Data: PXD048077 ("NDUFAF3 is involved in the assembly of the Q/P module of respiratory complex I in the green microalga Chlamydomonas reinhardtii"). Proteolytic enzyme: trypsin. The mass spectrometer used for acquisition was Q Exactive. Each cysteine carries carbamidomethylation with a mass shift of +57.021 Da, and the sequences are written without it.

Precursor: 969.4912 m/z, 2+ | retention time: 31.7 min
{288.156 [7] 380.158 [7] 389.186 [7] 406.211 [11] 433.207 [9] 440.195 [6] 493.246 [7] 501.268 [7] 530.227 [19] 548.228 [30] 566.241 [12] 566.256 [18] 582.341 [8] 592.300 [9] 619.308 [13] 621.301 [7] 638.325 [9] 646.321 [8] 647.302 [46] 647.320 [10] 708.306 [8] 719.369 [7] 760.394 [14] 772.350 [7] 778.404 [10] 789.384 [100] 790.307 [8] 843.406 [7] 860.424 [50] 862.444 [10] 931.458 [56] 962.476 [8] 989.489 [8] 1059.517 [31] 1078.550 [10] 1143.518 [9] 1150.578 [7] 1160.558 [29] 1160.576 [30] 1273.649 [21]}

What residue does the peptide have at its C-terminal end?
R, arginine.

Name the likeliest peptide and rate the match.
- SYVDTVLTQAAPQASGSSR (confidence 99%)

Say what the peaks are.
| m/z | ion |
|---|---|
| 406.211 | y4 |
| 493.246 | y5 |
| 789.384 | y8 |
| 860.424 | y9 |
| 931.458 | y10 |
| 1059.517 | y11 |
| 1160.558 | y12 |
| 1273.649 | y13 |
| 566.241 | b5 |
| 778.404 | b7 |
| 1078.550 | b10 |
| 772.350 | y8-17 |
| 843.406 | y9-17 |
| 1143.518 | y12-17 |
| 548.228 | b5-18 |
| 647.302 | b6-18 |
| 760.394 | b7-18 |
| 989.489 | b9-18 |

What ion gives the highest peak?
Assignment for m/z 789.384: y8, i.e. the last 8 residues (PQASGSSR), charge 1+.

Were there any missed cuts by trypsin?
None were missed.